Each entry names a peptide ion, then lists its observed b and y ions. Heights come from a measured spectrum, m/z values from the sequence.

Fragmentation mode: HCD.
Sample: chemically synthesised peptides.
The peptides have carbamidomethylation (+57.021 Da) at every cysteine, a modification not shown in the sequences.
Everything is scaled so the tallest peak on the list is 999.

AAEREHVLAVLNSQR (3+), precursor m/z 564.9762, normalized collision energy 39
347.6670: 999 (b6++)
694.3267: 839 (b6+)
397.2012: 559 (b7++)
787.4421: 450 (y7+)
617.3365: 410 (y5+)
504.2525: 340 (y4+)
716.4050: 270 (y6+)
900.5261: 270 (y8+)
453.7432: 250 (b8++)
175.1190: 220 (y1+)
489.2618: 170 (b9++)
557.2678: 130 (b5+)
793.3951: 130 (b7+)
390.2096: 120 (y3+)
303.1775: 60 (y2+)
143.0815: 50 (b2+)
428.2252: 50 (b4+)
977.5163: 40 (b9+)
999.5945: 30 (y9+)
811.4421: 20 (y14++)
906.4792: 20 (b8+)
538.7960: 10 (b10++)
775.9235: 10 (y13++)

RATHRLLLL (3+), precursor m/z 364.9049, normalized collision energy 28
424.7643: 999 (b7++)
481.3063: 430 (b8++)
368.2223: 320 (b6++)
311.6802: 260 (b5++)
132.1019: 210 (y1+)
228.1455: 110 (b2+)
245.1860: 40 (y2+)
627.4552: 20 (y5+)
848.5213: 10 (b7+)

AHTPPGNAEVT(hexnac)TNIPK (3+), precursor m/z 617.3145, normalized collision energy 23
310.1510: 999 (b3+)
209.1033: 480 (b2+)
244.1656: 430 (y2+)
438.2039: 230 (b9++)
373.6826: 210 (b8++)
675.3209: 200 (b7+)
875.4006: 190 (b9+)
975.5357: 140 (y7+)
746.3580: 110 (b8+)
572.3402: 80 (y5+)
487.7382: 70 (b10++)
338.1641: 40 (b7++)
770.8963: 30 (y13++)
1104.5782: 30 (y8+)
471.2926: 20 (y4+)

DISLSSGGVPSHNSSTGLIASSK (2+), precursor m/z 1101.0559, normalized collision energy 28
1385.7019: 999 (y14+)
392.2140: 714 (y4+)
321.1768: 476 (y3+)
987.0004: 476 (y21++)
693.3546: 428 (y14++)
717.3414: 380 (b8+)
816.4098: 380 (b9+)
886.9423: 333 (y19++)
316.1503: 285 (b3+)
505.2980: 285 (y5+)
843.4263: 285 (y18++)
1043.5424: 238 (y22++)
1064.5582: 238 (y11+)
234.1448: 190 (y2+)
516.2664: 190 (b5+)
799.9103: 190 (y17++)
943.4843: 190 (y20++)
950.5153: 190 (y10+)
675.4036: 143 (y7+)
771.3995: 143 (y16++)
848.9105: 143 (b18++)
1201.6172: 143 (y12+)
147.1128: 95 (y1+)
229.1183: 95 (b2+)
429.2344: 95 (b4+)
742.8888: 95 (y15++)
776.4512: 95 (y8+)
863.4833: 95 (y9+)
905.4525: 95 (b19++)
1137.5535: 95 (b12+)
1288.6492: 48 (y13+)

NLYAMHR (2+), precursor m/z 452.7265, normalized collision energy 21
677.3188: 999 (y5+)
514.2555: 390 (y4+)
228.1343: 370 (b2+)
339.1630: 170 (y5++)
391.1976: 160 (b3+)
395.7051: 130 (y6++)
443.2184: 130 (y3+)
312.1779: 50 (y2+)
175.1190: 40 (y1+)
462.2347: 30 (b4+)
790.4028: 20 (y6+)
730.3341: 10 (b6+)

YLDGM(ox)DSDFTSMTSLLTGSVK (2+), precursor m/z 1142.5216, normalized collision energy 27
1123.6028: 999 (y11+)
1224.6504: 949 (y12+)
491.2824: 889 (y5+)
905.5302: 699 (y9+)
604.3665: 639 (y6+)
1371.7189: 609 (y13+)
390.2347: 549 (y4+)
1036.5707: 450 (y10+)
804.4825: 430 (y8+)
1486.7457: 390 (y14+)
1688.8047: 360 (y16+)
1573.7778: 350 (y15+)
913.3244: 300 (b8+)
711.2654: 270 (b6+)
717.4505: 220 (y7+)
392.1816: 170 (b3+)
277.1547: 160 (b2+)
1060.3928: 160 (b9+)
333.2133: 150 (y3+)
596.2385: 150 (b5+)
246.1812: 110 (y2+)
798.2974: 110 (b7+)
946.9344: 110 (y18++)
1004.4479: 110 (y19++)
1161.4404: 100 (b10+)
147.1128: 90 (y1+)
449.2031: 70 (b4+)
1060.9900: 70 (y20++)
1680.6768: 60 (b15+)
1892.8616: 60 (y18+)
1248.4725: 50 (b11+)
1480.5607: 40 (b13+)
1835.8401: 40 (y17+)
1894.8085: 40 (b17+)
1379.5129: 30 (b12+)
1793.7609: 30 (b16+)

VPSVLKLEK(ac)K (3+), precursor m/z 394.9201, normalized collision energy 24
542.3422: 999 (y9++)
493.8159: 360 (y8++)
317.2183: 70 (y2+)
450.2999: 70 (y7++)
559.3450: 70 (y4+)
800.5240: 70 (y6+)
687.4399: 60 (y5+)
400.7657: 50 (y6++)
284.1605: 40 (b3+)
197.1284: 30 (b2+)
446.2609: 30 (y3+)
899.5924: 30 (y7+)
986.6245: 30 (y8+)
147.1128: 20 (y1+)
159.1128: 20 (y2++)
280.1761: 20 (y4++)
369.2496: 10 (b7++)